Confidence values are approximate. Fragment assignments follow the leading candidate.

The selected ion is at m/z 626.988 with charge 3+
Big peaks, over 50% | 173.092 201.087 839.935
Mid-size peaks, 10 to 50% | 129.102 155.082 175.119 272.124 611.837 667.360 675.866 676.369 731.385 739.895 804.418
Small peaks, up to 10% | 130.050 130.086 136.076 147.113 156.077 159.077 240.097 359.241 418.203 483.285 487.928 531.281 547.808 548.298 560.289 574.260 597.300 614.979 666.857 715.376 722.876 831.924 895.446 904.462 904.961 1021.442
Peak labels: y1 +R 175.119; y3 +LA 359.241; y8(2+) 483.285; y9(2+) +Q[Deamidated] 547.808; y10(2+) +Q 611.837; y11(2+) +Q 675.866; y12(2+) +Q 739.895; y13(2+) +E 804.418; y14(2+) +A 839.935; y14(3+) 560.289; y15(2+) +E 904.462; b2 +AE 201.087; b3 +A 272.124; y11-H2O(2+) 666.857; y12-NH3(2+) 731.385; y15-H2O(2+) 895.446; a2 173.092; y11(2+) isotope 676.369; y15(2+) isotope 904.961
Peptide: AEAEQQQQ[Deamidated]ERAHLLAR 90%; or AEAEQQQ[Deamidated]QERAHLLAR 5%
The doubt is over which residue is modified.
Elemental formula: C77H127N27O28
From protein: Phakinin (BFSP2, Q13515)
Taxon: Homo sapiens
Measured neutral mass: 1877.942 Da
Order not shown by the fragments: E9-L13, L14-A15

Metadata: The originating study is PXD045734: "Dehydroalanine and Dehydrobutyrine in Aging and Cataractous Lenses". The sample is from Homo sapiens. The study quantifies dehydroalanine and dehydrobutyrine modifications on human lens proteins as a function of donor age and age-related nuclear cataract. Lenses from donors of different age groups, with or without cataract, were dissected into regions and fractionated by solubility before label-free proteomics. Conditions of this sample: material: lens fiber cells; extract: urea-insoluble fraction; lens region: inner nucleus. Proteins were digested with trypsin. Which instrument and fragmentation? Q Exactive and HCD.